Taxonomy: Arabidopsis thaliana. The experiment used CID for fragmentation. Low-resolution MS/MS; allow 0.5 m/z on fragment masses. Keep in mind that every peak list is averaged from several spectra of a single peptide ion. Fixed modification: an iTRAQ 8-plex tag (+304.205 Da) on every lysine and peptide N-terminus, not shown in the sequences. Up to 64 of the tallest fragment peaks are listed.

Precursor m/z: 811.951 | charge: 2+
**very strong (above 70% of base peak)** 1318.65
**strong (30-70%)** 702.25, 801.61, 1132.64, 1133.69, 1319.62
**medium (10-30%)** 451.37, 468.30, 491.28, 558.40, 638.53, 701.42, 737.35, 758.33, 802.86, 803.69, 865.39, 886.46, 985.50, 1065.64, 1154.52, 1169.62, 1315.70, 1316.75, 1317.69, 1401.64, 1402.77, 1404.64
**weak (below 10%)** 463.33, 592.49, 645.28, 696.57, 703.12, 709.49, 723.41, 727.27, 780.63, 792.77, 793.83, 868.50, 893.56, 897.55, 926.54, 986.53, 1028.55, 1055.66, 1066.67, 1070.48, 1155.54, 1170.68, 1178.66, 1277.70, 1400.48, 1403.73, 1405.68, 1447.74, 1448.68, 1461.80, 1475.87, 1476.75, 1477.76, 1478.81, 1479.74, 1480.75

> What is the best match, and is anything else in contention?
WFVQAELVNGR (confidence 99%)

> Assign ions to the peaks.
a1: 463.33
b1: 491.28
y5: 558.40
b2: 638.53
a3: 709.49
b3: 737.35
y7: 758.33
b4: 865.39
y8-H2O: 868.50
y8: 886.46
y9: 985.50
y9+i: 986.53
b6: 1065.64
b6+i: 1066.67
y10: 1132.64
y10+i: 1133.69
b7: 1178.66
b8: 1277.70

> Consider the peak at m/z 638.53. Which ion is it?
At m/z 638.53: b2, corresponding to the first 2 residues (WF), charge 1+.

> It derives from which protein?
Chlorophyll a-b binding protein 4, chloroplastic (LHCA4, P27521), residues 91 to 101.

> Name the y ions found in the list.
y5, y7, y8, y9 and y10.

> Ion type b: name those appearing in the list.
b1, b2, b3, b4, b6, b7 and b8.